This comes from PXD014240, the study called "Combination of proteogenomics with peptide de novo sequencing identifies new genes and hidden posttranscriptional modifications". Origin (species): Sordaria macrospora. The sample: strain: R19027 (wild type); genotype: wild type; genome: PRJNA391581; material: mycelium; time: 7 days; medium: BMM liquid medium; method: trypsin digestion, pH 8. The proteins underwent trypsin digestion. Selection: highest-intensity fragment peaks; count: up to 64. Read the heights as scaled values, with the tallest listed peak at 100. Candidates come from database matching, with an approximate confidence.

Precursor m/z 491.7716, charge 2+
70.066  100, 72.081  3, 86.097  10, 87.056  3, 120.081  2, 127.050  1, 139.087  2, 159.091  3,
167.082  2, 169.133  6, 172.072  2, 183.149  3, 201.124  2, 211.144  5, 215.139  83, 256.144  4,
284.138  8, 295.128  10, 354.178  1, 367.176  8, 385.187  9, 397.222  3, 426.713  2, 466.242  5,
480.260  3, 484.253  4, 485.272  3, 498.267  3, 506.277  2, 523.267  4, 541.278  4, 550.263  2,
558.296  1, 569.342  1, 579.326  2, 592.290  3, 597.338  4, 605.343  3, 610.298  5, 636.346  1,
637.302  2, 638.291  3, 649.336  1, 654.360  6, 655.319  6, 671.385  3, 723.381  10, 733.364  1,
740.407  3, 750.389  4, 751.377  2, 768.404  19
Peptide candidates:
- IPWTVGNPV (high)
Modified residues: none
Molecular formula: C47H71N11O12
Monoisotopic mass: 981.5284 Da
Precursor error: +0.3 ppm
Intensity explained: 82%
Bonds covered: 6 of 8
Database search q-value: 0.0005
Observed mass: 981.529 Da
Peptide ends: one end was not made by the enzyme
Order taken from the database: I1-P2, P8-V9
Assignments: [(70.066, "immonium P"), (72.081, "immonium V"), (86.097, "immonium L/I"), (87.056, "immonium N"), (159.091, "immonium W"), (172.072, "int. GN"), (183.149, "a2"), (201.124, "int. TV"), (211.144, "b2"), (215.139, "y2"), (256.144, "int. PW-CO"), (284.138, "int. PW"), (367.176, "int. PWT-H2O"), (385.187, "int. PWT"), (397.222, "b3"), (480.260, "b4-H2O"), (484.253, "int. PWTV"), (485.272, "y5"), (498.267, "b4"), (541.278, "int. PWTVG"), (569.342, "a5"), (579.326, "b5-H2O"), (597.338, "b5"), (636.346, "b6-H2O"), (654.360, "b6"), (655.319, "int. PWTVGN"), (740.407, "a7"), (750.389, "b7-H2O"), (751.377, "b7-NH3"), (768.404, "b7")]